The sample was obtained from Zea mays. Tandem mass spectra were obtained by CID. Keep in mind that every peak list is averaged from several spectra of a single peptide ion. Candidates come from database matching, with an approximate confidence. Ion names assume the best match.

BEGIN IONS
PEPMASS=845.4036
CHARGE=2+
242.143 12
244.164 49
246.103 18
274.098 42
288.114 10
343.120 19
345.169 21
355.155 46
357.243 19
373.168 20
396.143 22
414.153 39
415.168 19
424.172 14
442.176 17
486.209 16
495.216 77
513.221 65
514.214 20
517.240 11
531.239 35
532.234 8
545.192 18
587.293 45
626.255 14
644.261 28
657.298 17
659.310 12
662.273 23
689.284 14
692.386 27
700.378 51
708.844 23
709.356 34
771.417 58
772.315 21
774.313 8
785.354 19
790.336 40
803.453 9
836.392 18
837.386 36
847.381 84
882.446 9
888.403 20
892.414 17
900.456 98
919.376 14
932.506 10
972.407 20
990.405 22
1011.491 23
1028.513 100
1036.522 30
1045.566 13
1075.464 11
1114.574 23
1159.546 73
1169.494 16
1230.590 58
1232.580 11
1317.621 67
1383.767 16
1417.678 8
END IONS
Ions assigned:
- 244.164: y2 +PK
- 357.243: y3 +I
- 587.293: y5 +DD
- 700.378: y6 +L
- 771.417: y7 +A
- 900.456: y8 +E
- 1028.513: y9 +Q
- 1159.546: y10 +M
- 1230.590: y11 +A
- 1317.621: y12 +S
- 659.310: y12++
- 708.844: y13++ +V
- 274.098: b3 +DGT
- 373.168: b4 +V
- 531.239: b6 +SA
- 662.273: b7 +M
- 790.336: b8 +Q
- 919.376: b9 +E
- 990.405: b10 +A
- 882.446: y8-H2O
- 1011.491: y9-NH3
- 355.155: b4-H2O
- 513.221: b6-H2O
- 644.261: b7-H2O
- 772.315: b8-H2O
- 972.407: b10-H2O
- 246.103: a3
- 345.169: a4
- 836.392: precursor-H2O++
- 532.234: b6 iso1
- 709.356: y13++ iso1
Potential peptides:
1. DGTVSAMQEALDDIPK (99%)
Mods: none
Formula: C70H116N18O28S
Calculated mass: 1688.7927 Da
Share of listed intensity explained: 62%
Bonds covered: 11 of 15
Residues the ladder does not order: D1-T3, P15-K16